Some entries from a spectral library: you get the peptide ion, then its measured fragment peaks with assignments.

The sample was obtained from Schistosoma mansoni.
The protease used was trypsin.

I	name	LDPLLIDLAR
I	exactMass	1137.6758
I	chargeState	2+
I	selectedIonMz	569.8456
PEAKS
80.6117[1],84.0450[5],
84.0814[12],86.0969[53] <immonium L/I>,
100.6355[2],101.0714[2],
104.0533[2],110.0715[6],
115.0870[1],120.0812[7],
129.1024[14],130.0867[2],
136.0758[7],147.1134[2],
157.1337[1],158.0925[1] <y1-NH3>,
173.1287[5],175.1192[10] <y1>,
183.1130[6],183.1493[41] <internal PL-CO>,
185.0927[1] <internal DP-CO>,186.1234[1],
198.5630[1],199.1808[5] <internal LL-CO>,
200.2645[1],201.1234[9] <a2>,
211.1443[29] <internal PL>,213.0874[1] <internal DP>,
218.1500[1],227.1035[1],
227.1761[1] <internal LL>,229.1188[5] <b2>,
229.1300[1] <y2-NH3>,246.1569[1] <y2>,
284.1606[1],324.2283[12] <internal PLL>,
326.1720[6] <b3>,359.2402[19] <y3>,
399.4595[4],405.6489[1],
411.2629[1] <a4>,439.2571[2] <b4>,
455.2898[1] <internal LLID>,455.7916[2] <y8^2+>,
466.8456[1],474.2669[18] <y4>,
474.6664[2],480.2828[1],
552.3420[3] <b5>,587.3513[55] <y5>,
590.2772[2],653.2838[1],
672.3834[1],672.4470[1],
700.4354[100] <y6>,770.1057[1],
813.5206[37] <y7>,834.6837[2],
842.9674[1],901.2512[1],
910.5731[39] <y8>,922.1572[2]
Confidence: 0.99